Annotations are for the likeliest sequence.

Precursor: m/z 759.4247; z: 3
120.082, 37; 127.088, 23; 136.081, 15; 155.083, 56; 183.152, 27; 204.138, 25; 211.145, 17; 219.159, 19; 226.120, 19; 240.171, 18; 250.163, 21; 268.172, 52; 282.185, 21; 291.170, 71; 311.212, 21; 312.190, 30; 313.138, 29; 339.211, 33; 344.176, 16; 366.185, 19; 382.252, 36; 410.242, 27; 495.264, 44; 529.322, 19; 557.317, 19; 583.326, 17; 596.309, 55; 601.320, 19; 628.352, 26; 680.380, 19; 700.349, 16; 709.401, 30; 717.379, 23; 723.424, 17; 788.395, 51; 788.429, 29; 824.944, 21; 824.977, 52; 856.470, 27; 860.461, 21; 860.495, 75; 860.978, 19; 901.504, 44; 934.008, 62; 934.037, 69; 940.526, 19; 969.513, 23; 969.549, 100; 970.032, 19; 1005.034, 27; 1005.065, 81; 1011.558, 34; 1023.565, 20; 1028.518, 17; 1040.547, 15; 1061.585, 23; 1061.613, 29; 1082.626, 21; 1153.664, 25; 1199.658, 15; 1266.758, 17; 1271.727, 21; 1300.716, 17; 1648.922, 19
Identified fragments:
| m/z | ion |
|---|---|
| 204.14 | y2 |
| 291.17 | y3 |
| 495.26 | y5 |
| 596.31 | y6 |
| 709.40 | y7 |
| 856.47 | y8 |
| 969.55 | y9 |
| 1082.63 | y10 |
| 1648.92 | y15 |
| 824.94 | y15^2 |
| 860.46 | y16^2 |
| 934.01 | y17^2 |
| 969.51 | y18^2 |
| 1005.03 | y19^2 |
| 1061.59 | y20^2 |
| 155.08 | b2 |
| 268.17 | b3 |
| 339.21 | b4 |
| 410.24 | b5 |
| 557.32 | b6 |
| 628.35 | b7 |
| 127.09 | a2 |
| 240.17 | a3 |
| 311.21 | a4 |
| 282.19 | internal PLA |
| 680.38 | internal PERPSL |
| 120.08 | imm. F |
Proposed peptide: GPLAAFAPERPSLIFLTGFSGK, probability 0.99
Formula: C108H166N26O28
Theoretical neutral mass: 2275.2365 Da
Mass error: +6.9 ppm
Intensity explained: 47%
Bond coverage: 14 of 21
Neutral mass: 2275.252 Da
Order taken from the database: G1-P2, P8-S12, G18-F19, G21-K22

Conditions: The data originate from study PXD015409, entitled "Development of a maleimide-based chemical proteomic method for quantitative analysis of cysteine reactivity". The sample analysed here came from Chlamydomonas reinhardtii. Sample details: strain: CC-2895 6145c mt-; genotype: wild type; material: cells; medium: Tris-acetate-phosphate (TAP); time: mid-log phase; treatment: N-propargylmaleimide labelling. Protease for the digest: trypsin. MS instrument: TripleTOF 5600.